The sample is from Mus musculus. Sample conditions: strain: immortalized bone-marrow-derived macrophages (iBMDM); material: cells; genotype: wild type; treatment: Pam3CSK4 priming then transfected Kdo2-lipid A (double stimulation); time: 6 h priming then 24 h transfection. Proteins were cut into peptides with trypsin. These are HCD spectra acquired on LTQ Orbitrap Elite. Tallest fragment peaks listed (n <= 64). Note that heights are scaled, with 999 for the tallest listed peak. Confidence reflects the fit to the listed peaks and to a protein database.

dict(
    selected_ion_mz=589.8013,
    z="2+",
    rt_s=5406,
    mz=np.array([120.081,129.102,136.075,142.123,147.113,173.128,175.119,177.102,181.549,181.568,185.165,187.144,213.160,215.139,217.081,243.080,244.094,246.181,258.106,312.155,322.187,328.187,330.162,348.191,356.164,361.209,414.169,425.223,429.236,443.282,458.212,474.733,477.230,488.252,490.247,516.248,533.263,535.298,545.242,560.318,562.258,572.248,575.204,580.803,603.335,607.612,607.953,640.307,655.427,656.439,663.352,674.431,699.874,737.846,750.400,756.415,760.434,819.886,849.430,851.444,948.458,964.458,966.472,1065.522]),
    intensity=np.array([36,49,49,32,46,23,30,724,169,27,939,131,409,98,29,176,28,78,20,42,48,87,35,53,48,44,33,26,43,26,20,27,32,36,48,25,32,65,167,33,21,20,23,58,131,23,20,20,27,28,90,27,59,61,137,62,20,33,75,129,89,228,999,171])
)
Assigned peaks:
964.458  y(7)
1065.522  y(8)
187.144  a(2)
215.139  b(2)
663.352  y(5)
849.430  y(6)
535.298  y(4)
580.803  p-18^2
322.187  y(2)
312.155  b(3)-18
488.252  a(4)
120.081  imm. F
330.162  b(3)
533.263  y(8)^2
175.119  y(1)
425.223  y(6)^2
516.248  b(4)
Top hit: ITDWQNVFR
Match confidence: 99%
Formula: C54H79N15O15 | Theoretical neutral mass: 1177.5880 Da | Precursor mass error: +0.0 ppm | Intensity explained: 19% | Cleavages seen: 7 of 8 | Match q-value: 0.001 | Protein's organism: Mus musculus | Cleavage: one end was not made by the enzyme | Order not shown by the fragments: N6-V7